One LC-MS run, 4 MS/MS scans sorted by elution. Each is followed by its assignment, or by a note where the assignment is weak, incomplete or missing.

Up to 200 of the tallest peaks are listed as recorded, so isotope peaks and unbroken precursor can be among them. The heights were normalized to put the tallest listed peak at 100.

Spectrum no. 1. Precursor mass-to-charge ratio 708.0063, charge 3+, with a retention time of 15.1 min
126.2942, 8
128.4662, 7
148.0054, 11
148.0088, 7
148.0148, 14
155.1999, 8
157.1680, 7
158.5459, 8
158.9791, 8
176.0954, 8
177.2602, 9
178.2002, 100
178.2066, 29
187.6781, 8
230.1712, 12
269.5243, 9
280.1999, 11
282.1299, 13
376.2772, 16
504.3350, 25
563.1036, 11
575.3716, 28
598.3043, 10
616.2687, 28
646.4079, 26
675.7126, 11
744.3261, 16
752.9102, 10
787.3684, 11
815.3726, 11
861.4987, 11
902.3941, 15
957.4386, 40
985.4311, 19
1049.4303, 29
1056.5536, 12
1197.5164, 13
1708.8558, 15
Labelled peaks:
376.2772  y1 +K[TMT6plex]
504.3350  y2 +Q
575.3716  y3 +A
646.4079  y4 +A
861.4987  y6 +NT
616.2687  b5
744.3261  b6 +Q
902.3941  b8 +AS
1049.4303  b9 +M[Oxidation]
1056.5536  y8-NH3
985.4311  b9-CH4SO
1197.5164  b11-CH4SO
230.1712  intact tag
Putative IDs:
1. ERNTDQASM[Oxidation]PDNTAAQK[TMT6plex]: 0.99

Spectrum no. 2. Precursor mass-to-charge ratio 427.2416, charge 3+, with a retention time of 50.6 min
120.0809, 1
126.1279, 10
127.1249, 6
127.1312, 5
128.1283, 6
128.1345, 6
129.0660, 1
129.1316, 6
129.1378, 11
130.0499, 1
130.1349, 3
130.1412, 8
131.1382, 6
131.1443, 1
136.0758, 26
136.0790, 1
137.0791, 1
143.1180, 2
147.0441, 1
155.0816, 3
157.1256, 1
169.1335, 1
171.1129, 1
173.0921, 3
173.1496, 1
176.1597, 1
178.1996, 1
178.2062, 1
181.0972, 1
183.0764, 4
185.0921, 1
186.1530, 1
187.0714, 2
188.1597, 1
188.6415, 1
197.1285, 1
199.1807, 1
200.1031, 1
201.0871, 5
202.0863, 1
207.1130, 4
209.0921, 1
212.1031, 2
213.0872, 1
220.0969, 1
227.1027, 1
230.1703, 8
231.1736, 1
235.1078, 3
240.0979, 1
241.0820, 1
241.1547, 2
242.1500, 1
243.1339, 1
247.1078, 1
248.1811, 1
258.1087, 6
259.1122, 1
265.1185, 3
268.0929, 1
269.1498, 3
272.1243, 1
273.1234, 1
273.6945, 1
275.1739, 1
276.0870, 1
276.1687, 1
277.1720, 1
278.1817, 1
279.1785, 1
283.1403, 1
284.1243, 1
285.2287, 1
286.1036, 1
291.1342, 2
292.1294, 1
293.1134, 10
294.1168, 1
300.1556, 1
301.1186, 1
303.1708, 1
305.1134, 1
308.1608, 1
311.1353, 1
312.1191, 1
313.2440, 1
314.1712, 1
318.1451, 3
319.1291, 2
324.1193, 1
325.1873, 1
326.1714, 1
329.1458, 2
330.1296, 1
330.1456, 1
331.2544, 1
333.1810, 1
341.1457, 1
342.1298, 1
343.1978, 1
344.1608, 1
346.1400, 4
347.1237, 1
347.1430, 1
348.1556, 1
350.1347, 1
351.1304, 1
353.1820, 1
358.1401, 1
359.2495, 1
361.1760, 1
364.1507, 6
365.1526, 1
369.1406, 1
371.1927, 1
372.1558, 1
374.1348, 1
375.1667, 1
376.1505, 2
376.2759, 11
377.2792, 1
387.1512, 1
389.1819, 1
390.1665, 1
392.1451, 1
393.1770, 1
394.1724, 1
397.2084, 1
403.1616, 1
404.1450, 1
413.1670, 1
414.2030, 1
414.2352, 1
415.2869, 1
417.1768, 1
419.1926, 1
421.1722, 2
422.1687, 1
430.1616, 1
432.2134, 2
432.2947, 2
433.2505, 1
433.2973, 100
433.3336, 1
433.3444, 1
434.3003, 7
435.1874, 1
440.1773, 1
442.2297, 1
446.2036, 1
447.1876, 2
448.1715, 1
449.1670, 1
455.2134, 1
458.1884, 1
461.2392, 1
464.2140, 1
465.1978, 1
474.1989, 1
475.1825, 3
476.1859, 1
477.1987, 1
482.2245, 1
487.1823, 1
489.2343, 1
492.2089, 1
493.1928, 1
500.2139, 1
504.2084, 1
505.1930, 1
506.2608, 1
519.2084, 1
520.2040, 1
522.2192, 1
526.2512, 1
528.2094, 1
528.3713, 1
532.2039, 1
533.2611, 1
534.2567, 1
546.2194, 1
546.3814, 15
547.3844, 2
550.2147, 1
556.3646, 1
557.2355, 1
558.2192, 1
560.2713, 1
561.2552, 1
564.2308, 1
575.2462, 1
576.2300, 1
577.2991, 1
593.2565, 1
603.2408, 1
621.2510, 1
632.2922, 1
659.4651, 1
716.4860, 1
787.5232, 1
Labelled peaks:
376.2759  y1 +K[TMT6plex]
188.6415  y1++
433.2973  y2 +G
546.3814  y3 +I
273.6945  y3++
659.4651  y4 +L
716.4860  y5 +G
787.5232  y6 +A
201.0871  b2 +EA
364.1507  b3 +Y
493.1928  b4 +E
564.2308  b5 +A
621.2510  b6 +G
359.2495  y1-NH3
415.2869  y2-H2O
528.3713  y3-H2O
183.0764  b2-H2O
346.1400  b3-H2O
475.1825  b4-H2O
546.2194  b5-H2O
603.2408  b6-H2O
173.0921  a2
465.1978  a4
593.2565  a6
129.0660  internal AG
143.1180  internal GL-CO
171.1129  internal GL
207.1130  internal AY-CO
235.1078  internal AY
240.0979  internal EAG-H2O
242.1500  internal AGL
258.1087  internal EAG
265.1185  internal YE-CO
293.1134  internal YE
371.1927  internal EAGL
421.1722  internal YEAG
435.1874  internal AYEA
136.0758  Y immonium
230.1703  intact tag
126.1279  reporter ion
127.1249  reporter ion
127.1312  reporter ion
128.1283  reporter ion
128.1345  reporter ion
129.1316  reporter ion
129.1378  reporter ion
130.1349  reporter ion
130.1412  reporter ion
131.1382  reporter ion
131.1443  reporter ion
137.0791  Y immonium isotope
231.1736  intact tag isotope
259.1122  internal EAG isotope
294.1168  internal YE isotope
347.1430  b3-H2O isotope
365.1526  b3 isotope
377.2792  y1 isotope
434.3003  y2 isotope
476.1859  b4-H2O isotope
547.3844  y3 isotope
Putative IDs:
1. EAYEAGLIGK[TMT6plex]: 0.99

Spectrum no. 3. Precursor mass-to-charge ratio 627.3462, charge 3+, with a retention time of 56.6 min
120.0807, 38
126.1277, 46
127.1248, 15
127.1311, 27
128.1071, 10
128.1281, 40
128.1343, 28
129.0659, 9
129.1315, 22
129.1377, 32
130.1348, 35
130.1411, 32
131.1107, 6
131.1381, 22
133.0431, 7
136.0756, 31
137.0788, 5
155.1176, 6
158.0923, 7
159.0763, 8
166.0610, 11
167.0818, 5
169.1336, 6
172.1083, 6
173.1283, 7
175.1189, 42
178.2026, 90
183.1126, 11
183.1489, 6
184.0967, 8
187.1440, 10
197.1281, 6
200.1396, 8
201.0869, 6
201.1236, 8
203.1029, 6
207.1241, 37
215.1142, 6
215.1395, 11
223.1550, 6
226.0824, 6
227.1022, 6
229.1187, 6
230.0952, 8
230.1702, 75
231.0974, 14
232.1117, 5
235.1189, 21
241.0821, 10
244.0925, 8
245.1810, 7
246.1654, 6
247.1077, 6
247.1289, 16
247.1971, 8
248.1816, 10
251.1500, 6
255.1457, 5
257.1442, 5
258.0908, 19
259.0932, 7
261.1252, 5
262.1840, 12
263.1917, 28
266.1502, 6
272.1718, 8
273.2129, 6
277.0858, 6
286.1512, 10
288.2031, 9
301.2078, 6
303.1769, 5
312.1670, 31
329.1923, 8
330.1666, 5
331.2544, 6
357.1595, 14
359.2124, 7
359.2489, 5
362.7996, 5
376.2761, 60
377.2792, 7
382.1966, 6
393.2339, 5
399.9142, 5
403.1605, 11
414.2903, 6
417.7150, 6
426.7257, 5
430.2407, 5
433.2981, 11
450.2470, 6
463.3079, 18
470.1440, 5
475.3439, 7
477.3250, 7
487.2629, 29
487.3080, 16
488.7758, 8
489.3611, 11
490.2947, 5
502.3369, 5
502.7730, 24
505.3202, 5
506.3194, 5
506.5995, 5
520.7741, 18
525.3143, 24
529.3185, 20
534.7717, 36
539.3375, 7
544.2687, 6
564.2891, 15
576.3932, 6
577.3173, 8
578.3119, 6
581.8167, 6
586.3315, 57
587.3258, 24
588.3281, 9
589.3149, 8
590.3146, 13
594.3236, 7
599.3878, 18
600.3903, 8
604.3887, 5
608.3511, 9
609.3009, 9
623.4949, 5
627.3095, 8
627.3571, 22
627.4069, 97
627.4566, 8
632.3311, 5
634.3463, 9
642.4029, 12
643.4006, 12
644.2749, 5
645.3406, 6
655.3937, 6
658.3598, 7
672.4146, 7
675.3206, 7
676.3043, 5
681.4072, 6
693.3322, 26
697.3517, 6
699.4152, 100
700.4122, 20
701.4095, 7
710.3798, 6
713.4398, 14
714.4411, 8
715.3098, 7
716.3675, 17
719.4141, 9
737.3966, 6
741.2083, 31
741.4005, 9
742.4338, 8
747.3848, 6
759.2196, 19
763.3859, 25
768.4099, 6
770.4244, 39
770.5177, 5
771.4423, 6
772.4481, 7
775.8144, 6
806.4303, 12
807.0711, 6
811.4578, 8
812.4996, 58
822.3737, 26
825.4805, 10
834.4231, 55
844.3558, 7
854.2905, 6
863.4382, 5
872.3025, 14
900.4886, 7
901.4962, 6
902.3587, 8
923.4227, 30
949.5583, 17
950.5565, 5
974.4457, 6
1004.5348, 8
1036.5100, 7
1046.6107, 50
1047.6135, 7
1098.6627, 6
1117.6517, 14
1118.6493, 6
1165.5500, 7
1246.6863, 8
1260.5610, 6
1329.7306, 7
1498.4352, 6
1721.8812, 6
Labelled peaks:
175.1189  y1 +R
329.1923  y3 +PG
430.2407  y4 +T
487.2629  y5 +G
586.3315  y6 +V
699.4152  y7 +I
812.4996  y8 +I
949.5583  y9 +H
1046.6107  y10 +P
1117.6517  y11 +A
1246.6863  y12 +E
634.3463  b3 +[TMT6plex]-LQM[Dioxidation]
763.3859  b4 +E
834.4231  b5 +A
534.7717  b7++ +PH
158.0923  y1-NH3
215.1142  y2-NH3
312.1670  y3-NH3
681.4072  y7-H2O
806.4303  a5
230.1702  intact tag
126.1277  reporter ion
127.1248  reporter ion
127.1311  reporter ion
128.1281  reporter ion
128.1343  reporter ion
129.1315  reporter ion
129.1377  reporter ion
130.1348  reporter ion
130.1411  reporter ion
131.1381  reporter ion
700.4122  y7 isotope
701.4095  y7 2nd isotope
950.5565  y9 isotope
1047.6135  y10 isotope
1118.6493  y11 isotope
Putative IDs:
1. [TMT6plex]-LQM[Dioxidation]EAPHIIVGTPGR: 0.90

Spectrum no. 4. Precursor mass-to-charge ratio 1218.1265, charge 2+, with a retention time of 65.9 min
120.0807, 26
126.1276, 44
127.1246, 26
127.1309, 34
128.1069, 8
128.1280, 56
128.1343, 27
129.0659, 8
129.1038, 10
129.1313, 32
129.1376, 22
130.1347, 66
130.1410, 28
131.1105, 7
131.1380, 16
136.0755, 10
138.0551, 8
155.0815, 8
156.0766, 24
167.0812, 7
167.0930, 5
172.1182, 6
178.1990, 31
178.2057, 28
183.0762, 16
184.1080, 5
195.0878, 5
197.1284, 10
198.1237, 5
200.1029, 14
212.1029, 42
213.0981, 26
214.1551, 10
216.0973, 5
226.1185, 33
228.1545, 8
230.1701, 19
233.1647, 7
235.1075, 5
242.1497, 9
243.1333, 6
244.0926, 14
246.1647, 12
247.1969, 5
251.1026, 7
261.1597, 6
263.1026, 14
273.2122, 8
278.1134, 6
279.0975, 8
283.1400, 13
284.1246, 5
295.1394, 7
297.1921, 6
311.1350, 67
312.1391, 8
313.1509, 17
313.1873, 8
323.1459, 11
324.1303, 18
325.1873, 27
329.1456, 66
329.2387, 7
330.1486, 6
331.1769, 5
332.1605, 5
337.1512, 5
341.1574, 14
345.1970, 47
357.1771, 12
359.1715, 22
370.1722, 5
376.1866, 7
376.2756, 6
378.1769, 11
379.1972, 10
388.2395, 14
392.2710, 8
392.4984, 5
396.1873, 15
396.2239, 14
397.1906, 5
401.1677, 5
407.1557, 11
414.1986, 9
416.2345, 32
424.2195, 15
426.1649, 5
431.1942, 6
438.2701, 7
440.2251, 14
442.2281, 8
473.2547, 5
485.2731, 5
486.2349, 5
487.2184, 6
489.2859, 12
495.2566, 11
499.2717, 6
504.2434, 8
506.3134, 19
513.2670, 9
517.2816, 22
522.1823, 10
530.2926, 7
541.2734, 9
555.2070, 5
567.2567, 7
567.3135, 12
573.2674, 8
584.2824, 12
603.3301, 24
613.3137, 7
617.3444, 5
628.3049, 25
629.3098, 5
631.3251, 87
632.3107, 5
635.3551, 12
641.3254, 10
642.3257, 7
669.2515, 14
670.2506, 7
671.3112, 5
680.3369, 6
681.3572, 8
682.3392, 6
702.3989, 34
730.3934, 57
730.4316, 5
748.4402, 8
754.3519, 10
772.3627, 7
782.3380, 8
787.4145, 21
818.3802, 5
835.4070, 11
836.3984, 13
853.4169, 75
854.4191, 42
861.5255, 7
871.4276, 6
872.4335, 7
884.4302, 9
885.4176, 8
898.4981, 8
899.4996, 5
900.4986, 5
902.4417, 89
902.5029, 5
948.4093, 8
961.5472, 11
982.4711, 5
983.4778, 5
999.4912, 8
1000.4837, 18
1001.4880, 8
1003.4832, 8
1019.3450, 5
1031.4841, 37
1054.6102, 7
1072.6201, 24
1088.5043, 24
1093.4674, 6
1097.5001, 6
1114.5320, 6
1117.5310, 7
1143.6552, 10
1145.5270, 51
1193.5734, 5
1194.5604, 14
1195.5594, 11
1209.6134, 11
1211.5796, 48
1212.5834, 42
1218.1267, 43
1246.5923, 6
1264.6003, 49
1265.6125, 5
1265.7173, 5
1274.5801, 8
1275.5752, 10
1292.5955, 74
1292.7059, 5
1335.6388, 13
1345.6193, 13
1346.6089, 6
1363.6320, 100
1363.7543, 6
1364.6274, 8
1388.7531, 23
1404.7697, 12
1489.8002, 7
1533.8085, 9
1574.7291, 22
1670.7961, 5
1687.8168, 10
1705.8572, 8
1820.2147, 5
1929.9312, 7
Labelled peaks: no ion series assigned
Putative IDs: not identified

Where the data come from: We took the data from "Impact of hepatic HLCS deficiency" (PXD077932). The sample comes from Mus musculus. Conditions of this sample: run type: fraction series; material: liver; genotype: Hlcs floxed; time: 24 h fasted; tmt mix: eGFP-injected control and iCre-injected Hlcs liver knockout; fraction: 22. The digest was prepared with trypsin. These are HCD spectra acquired on Orbitrap Fusion Lumos.